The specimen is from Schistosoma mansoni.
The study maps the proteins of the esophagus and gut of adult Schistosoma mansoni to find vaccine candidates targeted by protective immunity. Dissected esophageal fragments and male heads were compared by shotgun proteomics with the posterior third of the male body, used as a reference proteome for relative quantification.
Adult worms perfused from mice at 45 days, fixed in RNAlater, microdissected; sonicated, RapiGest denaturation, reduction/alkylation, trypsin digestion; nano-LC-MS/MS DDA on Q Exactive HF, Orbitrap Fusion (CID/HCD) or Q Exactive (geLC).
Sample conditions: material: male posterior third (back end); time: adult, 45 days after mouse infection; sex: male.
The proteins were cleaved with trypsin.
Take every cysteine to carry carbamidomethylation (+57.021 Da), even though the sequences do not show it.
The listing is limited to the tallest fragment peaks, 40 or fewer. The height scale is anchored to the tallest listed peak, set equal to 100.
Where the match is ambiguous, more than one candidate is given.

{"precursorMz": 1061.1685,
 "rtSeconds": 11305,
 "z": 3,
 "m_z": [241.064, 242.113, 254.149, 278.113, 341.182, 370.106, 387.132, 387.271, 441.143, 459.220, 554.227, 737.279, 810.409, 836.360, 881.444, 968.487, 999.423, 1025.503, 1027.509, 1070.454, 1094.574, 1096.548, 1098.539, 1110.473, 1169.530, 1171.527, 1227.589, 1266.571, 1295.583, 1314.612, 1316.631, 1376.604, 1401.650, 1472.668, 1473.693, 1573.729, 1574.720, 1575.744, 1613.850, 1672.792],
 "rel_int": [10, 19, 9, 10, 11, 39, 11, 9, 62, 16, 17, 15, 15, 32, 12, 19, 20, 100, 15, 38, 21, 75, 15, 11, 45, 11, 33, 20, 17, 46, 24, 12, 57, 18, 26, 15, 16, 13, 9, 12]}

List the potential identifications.
ESHYGYVYAVSGPVVTASSMAGSAMYELVR
Certainty: 0.99

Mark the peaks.
* 242.113 = int. SGP
* 254.149 = int. GPV
* 341.182 = int. VSGP
* 387.271 = y3
* 737.279 = b6
* 810.409 = y6
* 836.360 = b7
* 881.444 = y7
* 968.487 = y8
* 999.423 = b8
* 1025.503 = y9
* 1070.454 = b9
* 1096.548 = y10
* 1169.530 = b10
* 1227.589 = y11
* 1295.583 = b12-H2O
* 1314.612 = y12
* 1401.650 = y13
* 1472.668 = y14
* 1573.729 = y15
* 1574.720 = y15 isotope
* 1672.792 = y16

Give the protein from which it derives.
H(+)-transporting two-sector ATPase (A0A3Q0KP48), residues 16 to 45.

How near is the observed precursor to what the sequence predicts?
That is an error of -1.9 ppm, since the calculated m/z is 1061.1705.

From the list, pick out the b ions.
b6, b7, b8, b9 and b10.